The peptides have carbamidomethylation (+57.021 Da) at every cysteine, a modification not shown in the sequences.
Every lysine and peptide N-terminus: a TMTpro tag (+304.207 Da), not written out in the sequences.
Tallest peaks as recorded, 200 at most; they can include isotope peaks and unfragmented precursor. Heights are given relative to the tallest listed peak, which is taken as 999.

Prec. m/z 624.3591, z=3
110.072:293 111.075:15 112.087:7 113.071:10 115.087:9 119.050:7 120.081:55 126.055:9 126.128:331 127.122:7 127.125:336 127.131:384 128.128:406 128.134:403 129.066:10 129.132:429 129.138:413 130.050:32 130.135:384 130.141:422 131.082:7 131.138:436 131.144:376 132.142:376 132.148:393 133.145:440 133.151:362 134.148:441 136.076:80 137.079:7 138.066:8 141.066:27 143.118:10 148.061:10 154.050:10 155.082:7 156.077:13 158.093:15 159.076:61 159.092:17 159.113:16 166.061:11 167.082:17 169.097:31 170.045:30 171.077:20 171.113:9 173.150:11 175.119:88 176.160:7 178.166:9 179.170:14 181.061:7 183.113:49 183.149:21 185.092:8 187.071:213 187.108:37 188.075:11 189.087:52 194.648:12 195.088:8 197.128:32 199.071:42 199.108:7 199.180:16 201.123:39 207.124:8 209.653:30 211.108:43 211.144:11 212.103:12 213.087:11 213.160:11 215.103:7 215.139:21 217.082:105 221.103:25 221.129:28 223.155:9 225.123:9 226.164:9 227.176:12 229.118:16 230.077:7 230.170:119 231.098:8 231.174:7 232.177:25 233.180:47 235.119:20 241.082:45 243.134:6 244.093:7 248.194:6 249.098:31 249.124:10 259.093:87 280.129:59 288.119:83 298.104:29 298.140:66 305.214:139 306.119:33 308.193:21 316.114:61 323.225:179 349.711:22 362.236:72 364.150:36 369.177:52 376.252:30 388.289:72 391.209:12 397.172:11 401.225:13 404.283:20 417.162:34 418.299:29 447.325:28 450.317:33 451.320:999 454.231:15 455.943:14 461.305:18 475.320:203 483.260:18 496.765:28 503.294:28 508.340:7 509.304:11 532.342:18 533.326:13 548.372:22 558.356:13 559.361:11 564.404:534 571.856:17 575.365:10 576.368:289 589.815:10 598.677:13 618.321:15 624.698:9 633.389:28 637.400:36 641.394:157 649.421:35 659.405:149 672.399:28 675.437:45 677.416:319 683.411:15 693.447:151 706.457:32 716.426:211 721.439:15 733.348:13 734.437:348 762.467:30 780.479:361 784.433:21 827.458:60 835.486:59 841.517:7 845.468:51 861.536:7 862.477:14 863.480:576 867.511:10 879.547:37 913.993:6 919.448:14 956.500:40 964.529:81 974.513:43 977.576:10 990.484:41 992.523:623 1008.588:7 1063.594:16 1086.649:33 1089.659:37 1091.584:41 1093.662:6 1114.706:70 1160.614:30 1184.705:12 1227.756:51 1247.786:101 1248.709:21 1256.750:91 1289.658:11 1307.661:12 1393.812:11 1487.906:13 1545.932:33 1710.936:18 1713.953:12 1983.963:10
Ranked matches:
  GLTTGEEVSEIK (confident, 99%)
Modifications: only the fixed ones
Elemental formula: C69[13C]14H141N15[15N]4O28
Explained intensity: 79%
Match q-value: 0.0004
Protein's organism: Python bivittatus
Precursor neutral mass: 1870.055 Da
Peak identities: {"451.320": "y1", "992.523": "b7", "863.480": "b6", "564.404": "y2", "134.148": "tag reporter", "133.145": "tag reporter", "131.138": "tag reporter", "129.132": "tag reporter", "130.141": "tag reporter", "129.138": "tag reporter", "128.128": "tag reporter", "128.134": "tag reporter", "132.148": "tag reporter", "127.131": "tag reporter", "130.135": "tag reporter", "131.144": "tag reporter", "132.142": "tag reporter", "133.151": "tag reporter", "780.479": "y4", "734.437": "b5", "127.125": "tag reporter", "126.128": "tag reporter", "677.416": "b4", "576.368": "b3", "187.071": "internal GE", "716.426": "b5-H2O", "475.320": "b2", "693.447": "y3", "659.405": "b4-H2O", "305.214": "tag ion", "217.082": "internal SE", "259.093": "internal EE", "288.119": "internal TGE", "964.529": "a7", "362.236": "b1", "159.076": "internal TG", "316.114": "internal GEE", "835.486": "a6", "189.087": "internal SE-CO", "845.468": "b6-H2O", "241.082": "internal EE-H2O", "675.437": "y3-H2O", "211.108": "internal EV-H2O", "974.513": "b7-H2O", "199.071": "internal SE-H2O", "1091.584": "b8", "201.123": "internal EV-CO", "879.547": "y5", "187.108": "internal VS", "649.421": "a4", "417.162": "internal TGEE", "197.128": "internal LT-H2O", "169.097": "internal VS-H2O", "1160.614": "b9-H2O", "762.467": "y4-H2O", "298.104": "internal GEE-H2O", "447.325": "a2", "141.066": "internal TG-H2O", "548.372": "a3", "215.139": "internal LT", "1063.594": "a8", "159.113": "internal VS-CO", "229.118": "internal EV", "558.356": "b3-H2O", "1307.661": "b10", "1289.658": "b10-H2O", "188.075": "internal GE isotope", "225.123": "internal EI-H2O", "226.164": "y1^2+", "231.098": "internal EE-CO", "131.082": "internal TG-CO", "861.536": "y5-H2O", "1008.588": "y6", "127.122": "tag reporter", "243.134": "internal EI"}

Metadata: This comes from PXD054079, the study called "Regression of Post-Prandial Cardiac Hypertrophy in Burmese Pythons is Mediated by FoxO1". The material is from Python bivittatus. Conditions of this sample: material: heart ventricle tissue; mixed: pooled feeding timepoints (TMT multiplex). Proteins were cut into peptides with trypsin. Source instrument: Q Exactive HF-X. Fragment peaks have been charge-reduced to 1+ wherever their charge could be determined.